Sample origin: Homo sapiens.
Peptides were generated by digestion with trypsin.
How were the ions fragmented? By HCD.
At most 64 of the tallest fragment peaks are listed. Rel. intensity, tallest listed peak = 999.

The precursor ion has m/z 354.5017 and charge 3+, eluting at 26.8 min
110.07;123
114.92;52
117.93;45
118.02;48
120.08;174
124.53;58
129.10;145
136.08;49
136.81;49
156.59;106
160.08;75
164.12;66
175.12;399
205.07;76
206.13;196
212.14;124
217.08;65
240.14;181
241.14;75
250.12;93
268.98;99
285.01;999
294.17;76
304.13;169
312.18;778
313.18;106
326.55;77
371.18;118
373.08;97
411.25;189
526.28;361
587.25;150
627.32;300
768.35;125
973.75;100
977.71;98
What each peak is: {"y1": 175.12, "y2": 312.18, "y2 2+": 156.59, "y3": 411.25, "y3 2+": 206.13, "y4": 526.28, "y5": 627.32, "b2": 205.07, "b3": 304.13, "y2-H2O": 294.17, "y6-NH3 2+": 371.18, "b3-CH4SO": 240.14, "b6-CH4SO": 587.25, "internal-TD": 217.08, "Imm-H": 110.07}
Interpretation: M(+15.99)GVMTDVHR (0.98)
Molecular formula: C42H72N14O14S2
Mass error: +3.7 ppm
Intensity explained: 54%
Bond coverage: 7 of 8
Organism: Homo sapiens
Residues the ladder does not order: M1-G2